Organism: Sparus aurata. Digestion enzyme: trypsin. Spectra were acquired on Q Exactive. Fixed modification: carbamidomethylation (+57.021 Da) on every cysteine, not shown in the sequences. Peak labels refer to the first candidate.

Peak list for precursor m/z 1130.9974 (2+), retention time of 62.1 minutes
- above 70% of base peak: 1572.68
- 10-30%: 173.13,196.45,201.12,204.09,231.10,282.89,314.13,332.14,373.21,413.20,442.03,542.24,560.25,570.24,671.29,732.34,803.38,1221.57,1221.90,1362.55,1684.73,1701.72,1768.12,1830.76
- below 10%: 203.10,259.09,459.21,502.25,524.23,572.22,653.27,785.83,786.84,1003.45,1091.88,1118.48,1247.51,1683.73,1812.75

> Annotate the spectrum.
373.21 -> y3; 502.25 -> y4; 732.34 -> y6; 803.38 -> y7; 1003.45 -> y9; 1118.48 -> y10; 1247.51 -> y11; 1362.55 -> y12; 1572.68 -> y14; 786.84 -> y14(2+); 1701.72 -> y15; 1830.76 -> y16; 231.10 -> b2; 332.14 -> b3; 560.25 -> b5; 1812.75 -> y16-H2O; 314.13 -> b3-H2O; 413.20 -> b4-H2O; 542.24 -> b5-H2O; 671.29 -> b6-H2O; 203.10 -> a2; 173.13 -> TV-CO internal; 201.12 -> TV internal; 259.09 -> EE internal; 459.21 -> ETVE internal; 570.24 -> PIDED internal

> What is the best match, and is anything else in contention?
1. TETVEEPIDEDAEATEEPEK (confidence 99%)

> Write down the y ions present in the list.
y3, y4, y6, y7, y9, y10, y11, y12, y14, y15 and y16.